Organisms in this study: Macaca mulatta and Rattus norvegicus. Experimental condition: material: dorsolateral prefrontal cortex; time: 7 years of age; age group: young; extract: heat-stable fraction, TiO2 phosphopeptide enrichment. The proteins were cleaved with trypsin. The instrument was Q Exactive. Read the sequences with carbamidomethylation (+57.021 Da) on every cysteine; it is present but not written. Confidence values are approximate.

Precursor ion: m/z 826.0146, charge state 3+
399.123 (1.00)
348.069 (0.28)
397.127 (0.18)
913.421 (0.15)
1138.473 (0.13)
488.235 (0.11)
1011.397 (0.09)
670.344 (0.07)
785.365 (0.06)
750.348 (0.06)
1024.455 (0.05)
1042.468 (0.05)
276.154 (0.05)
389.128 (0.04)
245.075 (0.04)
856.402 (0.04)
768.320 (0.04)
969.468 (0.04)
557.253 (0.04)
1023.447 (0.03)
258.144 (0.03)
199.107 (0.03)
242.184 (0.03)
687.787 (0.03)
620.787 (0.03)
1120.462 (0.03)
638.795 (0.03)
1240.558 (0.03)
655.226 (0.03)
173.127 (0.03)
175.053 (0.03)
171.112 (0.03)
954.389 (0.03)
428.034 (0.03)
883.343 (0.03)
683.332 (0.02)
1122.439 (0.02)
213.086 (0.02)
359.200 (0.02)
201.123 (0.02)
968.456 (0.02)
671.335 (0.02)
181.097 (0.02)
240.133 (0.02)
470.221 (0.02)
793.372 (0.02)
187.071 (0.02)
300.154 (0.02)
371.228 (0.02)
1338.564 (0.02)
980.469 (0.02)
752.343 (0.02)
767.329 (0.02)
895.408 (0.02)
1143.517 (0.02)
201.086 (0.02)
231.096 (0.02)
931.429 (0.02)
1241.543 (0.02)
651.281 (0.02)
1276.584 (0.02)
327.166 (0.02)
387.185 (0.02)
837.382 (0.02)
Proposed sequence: ISDFGMSREEADGIY[Phospho]AAS[Phospho]AGLR, probability 60%
Assignments: 173.127 a2, 201.123 b2, 651.281 b6, 1023.447 b9, 1120.462 y10-H2O, 1138.473 y10, 1338.564 b12